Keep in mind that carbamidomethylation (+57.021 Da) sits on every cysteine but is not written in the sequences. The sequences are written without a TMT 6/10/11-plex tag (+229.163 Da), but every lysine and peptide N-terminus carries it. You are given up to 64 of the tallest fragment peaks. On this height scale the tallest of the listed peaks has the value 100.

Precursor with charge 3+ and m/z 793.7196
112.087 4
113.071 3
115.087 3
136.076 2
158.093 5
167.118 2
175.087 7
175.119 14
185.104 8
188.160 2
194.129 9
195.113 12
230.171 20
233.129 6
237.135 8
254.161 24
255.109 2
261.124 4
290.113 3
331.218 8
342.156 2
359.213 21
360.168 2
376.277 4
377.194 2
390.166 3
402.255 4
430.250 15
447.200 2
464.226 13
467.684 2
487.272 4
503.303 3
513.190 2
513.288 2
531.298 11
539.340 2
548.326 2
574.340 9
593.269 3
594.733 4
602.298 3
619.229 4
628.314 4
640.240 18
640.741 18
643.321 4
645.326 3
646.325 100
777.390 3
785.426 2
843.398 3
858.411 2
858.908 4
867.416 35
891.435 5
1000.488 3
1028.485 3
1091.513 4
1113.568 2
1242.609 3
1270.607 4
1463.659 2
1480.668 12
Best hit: EATDPRPYEAENAIESW[Oxidation]R
Match confidence: 90%
Elemental formula: C100[13C]4H156N27[15N]O36
Mass error: +1.2 ppm
Bond coverage: 12 of 17
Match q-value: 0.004
Protein's organism: Mus musculus
Peaks accounted for:
- y1, 175.119
- y2, 377.194
- y3, 464.226
- y4, 593.269
- y6, 777.390
- y7, 891.435
- y9, 1091.513
- y12, 1480.668
- y14++, 867.416
- b1, 359.213
- b2, 430.250
- b3, 531.298
- b4, 646.325
- y1-NH3, 158.093
- y2-NH3, 360.168
- y3-NH3, 447.200
- y12-NH3, 1463.659
- y14-H2O++, 858.411
- y14-NH3++, 858.908
- b3-H2O, 513.288
- b4-H2O, 628.314
- a1, 331.218
- a2, 402.255
- a3, 503.303
- internal PY-CO, 233.129
- internal PR, 254.161
- internal PY, 261.124
- internal SW[Oxidation], 290.113
- internal PYE, 390.166
- internal PRPYE, 643.321
- imm R-NH3, 112.087
- imm Y, 136.076
- tag ion, 230.171

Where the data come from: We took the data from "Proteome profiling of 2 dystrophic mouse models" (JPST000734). Sample source (organism): Mus musculus. Experimental condition: strain: C57BL/6 background; material: tibialis anterior muscle; health: mixed: healthy and Duchenne muscular dystrophy models; multiplexed genotypes: wild type, mdx, mdx52 (3 mice each); fraction: IEF fraction 29. enzyme=trypsin. Tandem mass spectra were obtained on Q Exactive by means of HCD fragmentation.